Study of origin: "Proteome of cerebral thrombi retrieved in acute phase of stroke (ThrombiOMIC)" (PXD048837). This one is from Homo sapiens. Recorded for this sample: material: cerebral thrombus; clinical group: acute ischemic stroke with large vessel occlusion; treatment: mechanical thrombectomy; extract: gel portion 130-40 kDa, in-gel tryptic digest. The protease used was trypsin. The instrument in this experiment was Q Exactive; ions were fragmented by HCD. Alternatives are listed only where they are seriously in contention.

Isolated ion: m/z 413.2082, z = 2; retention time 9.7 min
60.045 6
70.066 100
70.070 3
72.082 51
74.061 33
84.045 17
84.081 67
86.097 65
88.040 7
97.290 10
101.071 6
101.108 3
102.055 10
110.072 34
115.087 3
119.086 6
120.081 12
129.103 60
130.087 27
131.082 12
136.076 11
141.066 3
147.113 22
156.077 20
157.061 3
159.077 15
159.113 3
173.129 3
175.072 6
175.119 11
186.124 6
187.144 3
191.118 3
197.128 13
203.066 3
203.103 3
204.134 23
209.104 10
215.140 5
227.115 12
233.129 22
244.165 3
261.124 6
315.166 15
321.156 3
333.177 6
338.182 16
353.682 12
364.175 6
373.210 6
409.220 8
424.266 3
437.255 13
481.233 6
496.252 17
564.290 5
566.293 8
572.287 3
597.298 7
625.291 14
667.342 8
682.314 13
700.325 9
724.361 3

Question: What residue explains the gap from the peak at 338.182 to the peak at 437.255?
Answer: Taking the difference yields 99.073, in agreement with valine (V), residue mass 99.068.

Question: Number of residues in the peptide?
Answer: Its length is 7 residues.

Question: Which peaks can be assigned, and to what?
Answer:
175.119  y1+
338.182  y2+
437.255  y3+
566.293  y4+
667.342  y5+
724.361  y6+
159.077  b2+
321.156  y2-NH3+
353.682  y6-H2O++
141.066  b2-H2O+
74.061  a1+
131.082  a2+
72.082  Imm-V
84.045  Imm-E-H2O
102.055  Imm-E
136.076  Imm-Y

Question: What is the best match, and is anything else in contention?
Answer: TGTEVYR, high, 99%

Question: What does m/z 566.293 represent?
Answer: The peak at m/z 566.293 belongs to y4+, i.e. the last 4 residues (EVYR), charge 1+.